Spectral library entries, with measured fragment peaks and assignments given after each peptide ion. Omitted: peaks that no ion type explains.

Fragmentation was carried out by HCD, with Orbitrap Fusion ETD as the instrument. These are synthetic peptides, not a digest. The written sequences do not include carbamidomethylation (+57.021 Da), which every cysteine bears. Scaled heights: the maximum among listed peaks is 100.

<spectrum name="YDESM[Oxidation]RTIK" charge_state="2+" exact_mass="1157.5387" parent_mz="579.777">
<peaks>
<peak peak_mz="129.102" I="7" assignment="y1-H2O"/>
<peak peak_mz="130.087" I="7" assignment="y1-NH3"/>
<peak peak_mz="136.076" I="25" assignment="imm. Y"/>
<peak peak_mz="147.113" I="15" assignment="y1"/>
<peak peak_mz="251.103" I="10" assignment="a2"/>
<peak peak_mz="260.197" I="3" assignment="y2"/>
<peak peak_mz="279.098" I="18" assignment="b2"/>
<peak peak_mz="376.210" I="2" assignment="y6++"/>
<peak peak_mz="408.140" I="4" assignment="b3"/>
<peak peak_mz="408.733" I="7" assignment="y7-CH4SO++"/>
<peak peak_mz="431.727" I="5" assignment="y7-H2O++"/>
<peak peak_mz="440.732" I="25" assignment="y7++"/>
<peak peak_mz="441.175" I="3" assignment="b7-H2O++"/>
<peak peak_mz="450.183" I="5" assignment="b7++"/>
<peak peak_mz="466.247" I="5" assignment="y8-CH4SO++"/>
<peak peak_mz="498.245" I="12" assignment="y8++"/>
<peak peak_mz="517.343" I="2" assignment="y4"/>
<peak peak_mz="547.778" I="100" assignment="precursor-CH4SO++"/>
<peak peak_mz="570.772" I="13" assignment="precursor-H2O++"/>
<peak peak_mz="600.386" I="2" assignment="y5-CH4SO"/>
<peak peak_mz="664.384" I="2" assignment="y5"/>
<peak peak_mz="687.416" I="6" assignment="y6-CH4SO"/>
<peak peak_mz="751.413" I="9" assignment="y6"/>
<peak peak_mz="816.461" I="7" assignment="y7-CH4SO"/>
<peak peak_mz="880.456" I="9" assignment="y7"/>
<peak peak_mz="899.355" I="5" assignment="b7"/>
<peak peak_mz="931.485" I="6" assignment="y8-CH4SO"/>
<peak peak_mz="948.442" I="5" assignment="b8-CH4SO"/>
<peak peak_mz="984.447" I="3" assignment="a8"/>
<peak peak_mz="995.480" I="9" assignment="y8"/>
<peak peak_mz="1012.442" I="11" assignment="b8"/>
</peaks>
</spectrum>
Posterior probability: 0.99